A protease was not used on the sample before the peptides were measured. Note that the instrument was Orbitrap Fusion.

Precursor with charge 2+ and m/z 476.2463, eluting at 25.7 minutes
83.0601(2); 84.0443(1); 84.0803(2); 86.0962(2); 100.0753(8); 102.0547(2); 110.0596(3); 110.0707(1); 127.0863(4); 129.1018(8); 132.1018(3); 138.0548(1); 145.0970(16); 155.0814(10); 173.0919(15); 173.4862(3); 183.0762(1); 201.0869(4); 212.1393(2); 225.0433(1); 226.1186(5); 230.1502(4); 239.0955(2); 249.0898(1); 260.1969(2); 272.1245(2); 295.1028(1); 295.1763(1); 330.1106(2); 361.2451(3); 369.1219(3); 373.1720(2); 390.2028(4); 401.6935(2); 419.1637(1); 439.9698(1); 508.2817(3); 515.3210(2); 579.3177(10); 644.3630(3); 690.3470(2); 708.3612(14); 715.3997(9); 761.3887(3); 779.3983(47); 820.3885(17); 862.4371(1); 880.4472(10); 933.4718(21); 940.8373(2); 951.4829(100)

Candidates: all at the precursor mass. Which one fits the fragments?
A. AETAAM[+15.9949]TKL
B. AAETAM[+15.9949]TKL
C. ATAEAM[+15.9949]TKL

ATAEAM[+15.9949]TKL, candidate C. Matched ions (b and y): 9 for A, 9 for B and 12 for C.

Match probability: 99%
Labelled peaks:
  951.4829 precursor
  779.3983 y7
  820.3885 b8
  145.0970 a2
  173.0919 b2
  708.3612 y6
  579.3177 y5
  880.4472 y8
  155.0814 b2-H2O
  715.3997 y7-CH4SO
  226.1186 b3-H2O
  230.1502 internal-TK
  201.0869 internal-AE
  390.2028 y7 2+
  508.2817 y4
  132.1018 y1
  361.2451 y3
  761.3887 y7-H2O
  644.3630 y6-CH4SO
  84.0803 K-NH3 immonium
  690.3470 y6-H2O
  373.1720 b4
  272.1245 internal-AEA
  260.1969 y2
  212.1393 internal-TK-H2O
  401.6935 b8-H2O 2+
  515.3210 y5-CH4SO
  102.0547 E immonium
  86.0962 L/I immonium
  183.0762 internal-AE-H2O
  862.4371 y8-H2O
  84.0443 E-H2O immonium
  419.1637 internal-AEAM[+15.9949]
  249.0898 internal-M[+15.9949]T